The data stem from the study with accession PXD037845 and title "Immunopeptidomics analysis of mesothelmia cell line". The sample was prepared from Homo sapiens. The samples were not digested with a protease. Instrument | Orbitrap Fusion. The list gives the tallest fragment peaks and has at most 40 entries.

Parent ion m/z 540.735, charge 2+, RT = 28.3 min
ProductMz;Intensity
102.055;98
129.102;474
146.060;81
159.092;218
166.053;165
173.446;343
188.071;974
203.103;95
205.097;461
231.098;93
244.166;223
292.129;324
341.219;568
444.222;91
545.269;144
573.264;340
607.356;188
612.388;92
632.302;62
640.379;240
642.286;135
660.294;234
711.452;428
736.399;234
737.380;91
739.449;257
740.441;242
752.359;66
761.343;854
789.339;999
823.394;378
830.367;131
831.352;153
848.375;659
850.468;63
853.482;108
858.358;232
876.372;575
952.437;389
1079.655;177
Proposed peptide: RESAESESW
Confidence: near certain
Share of listed intensity explained: 46%; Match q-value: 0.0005
Peak assignments: {"102.055": "imm E", "159.092": "imm W", "205.097": "y1", "292.129": "y2", "444.222": "b4", "545.269": "a5", "573.264": "b5", "632.302": "a6", "642.286": "b6-H2O", "660.294": "b6", "761.343": "a7", "789.339": "b7", "848.375": "a8", "858.358": "b8-H2O", "876.372": "b8"}